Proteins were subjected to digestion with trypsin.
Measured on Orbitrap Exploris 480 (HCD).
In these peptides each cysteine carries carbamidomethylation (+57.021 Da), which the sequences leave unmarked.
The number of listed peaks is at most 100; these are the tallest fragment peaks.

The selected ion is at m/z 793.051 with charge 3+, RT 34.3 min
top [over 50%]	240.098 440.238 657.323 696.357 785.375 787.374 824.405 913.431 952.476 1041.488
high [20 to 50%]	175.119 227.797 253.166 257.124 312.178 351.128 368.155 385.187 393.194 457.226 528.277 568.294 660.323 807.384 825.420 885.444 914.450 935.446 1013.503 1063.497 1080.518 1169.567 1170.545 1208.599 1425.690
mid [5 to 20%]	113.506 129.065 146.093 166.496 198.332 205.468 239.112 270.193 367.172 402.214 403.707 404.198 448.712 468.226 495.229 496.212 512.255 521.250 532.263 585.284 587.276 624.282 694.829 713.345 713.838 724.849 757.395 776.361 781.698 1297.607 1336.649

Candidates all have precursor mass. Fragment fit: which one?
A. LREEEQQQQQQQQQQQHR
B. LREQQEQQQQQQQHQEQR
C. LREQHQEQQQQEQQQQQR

Select A (LREEEQQQQQQQQQQQHR).

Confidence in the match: 99%
What each peak is: 175.119 -> y(1), 253.166 -> b(2)-NH3, 257.124 -> internal QQ, 270.193 -> b(2), 312.178 -> y(2), 393.194 -> b(6)(2+), 404.198 -> y(6)-NH3(2+), 440.238 -> y(3), 448.712 -> b(7)-NH3(2+), 457.226 -> b(7)(2+), 468.226 -> y(7)-NH3(2+), 512.255 -> b(8)-H2O(2+), 521.250 -> b(8)(2+), 528.277 -> b(4), 532.263 -> y(8)-NH3(2+), 568.294 -> y(4), 585.284 -> b(9)(2+), 657.323 -> b(5), 660.323 -> y(10)-NH3(2+), 696.357 -> y(5), 713.345 -> b(11)(2+), 785.375 -> b(6), 787.374 -> parent-NH3(3+), 807.384 -> y(6)-NH3, 824.405 -> y(6), 885.444 -> a(7), 913.431 -> b(7), 935.446 -> y(7)-NH3, 952.476 -> y(7), 1013.503 -> a(8), 1041.488 -> b(8), 1063.497 -> y(8)-NH3, 1080.518 -> y(8), 1169.567 -> b(9), 1208.599 -> y(9), 1297.607 -> b(10), 1336.649 -> y(10), 1425.690 -> b(11)